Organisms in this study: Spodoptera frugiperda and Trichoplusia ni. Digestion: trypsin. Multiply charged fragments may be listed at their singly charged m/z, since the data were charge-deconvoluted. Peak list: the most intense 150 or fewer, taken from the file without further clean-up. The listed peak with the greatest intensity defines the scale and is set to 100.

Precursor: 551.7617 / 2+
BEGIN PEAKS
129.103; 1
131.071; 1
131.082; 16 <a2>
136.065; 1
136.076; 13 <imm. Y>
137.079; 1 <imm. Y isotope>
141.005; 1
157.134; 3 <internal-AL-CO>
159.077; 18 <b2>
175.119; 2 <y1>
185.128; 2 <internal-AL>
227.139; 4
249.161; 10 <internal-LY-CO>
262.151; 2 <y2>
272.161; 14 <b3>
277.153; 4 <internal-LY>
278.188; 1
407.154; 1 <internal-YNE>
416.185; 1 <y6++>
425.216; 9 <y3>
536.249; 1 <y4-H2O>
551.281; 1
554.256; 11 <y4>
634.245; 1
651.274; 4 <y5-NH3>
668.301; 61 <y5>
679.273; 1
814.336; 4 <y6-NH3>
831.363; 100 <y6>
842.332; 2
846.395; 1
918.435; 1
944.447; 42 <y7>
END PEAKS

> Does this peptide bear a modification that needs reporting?
None to report.

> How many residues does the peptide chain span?
9 residues long.

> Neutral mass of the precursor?
1101.509 Da, from (m/z − 1.00728) × 2.

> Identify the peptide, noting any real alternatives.
SALYNEYSR (confidence 99%)

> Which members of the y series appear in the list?
y1, y2, y3, y4, y5, y6 and y7.

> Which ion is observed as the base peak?
The ion observed at m/z 831.363 is y6. It represents the last 6 residues (YNEYSR), charge 1+.

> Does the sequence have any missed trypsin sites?
None were missed.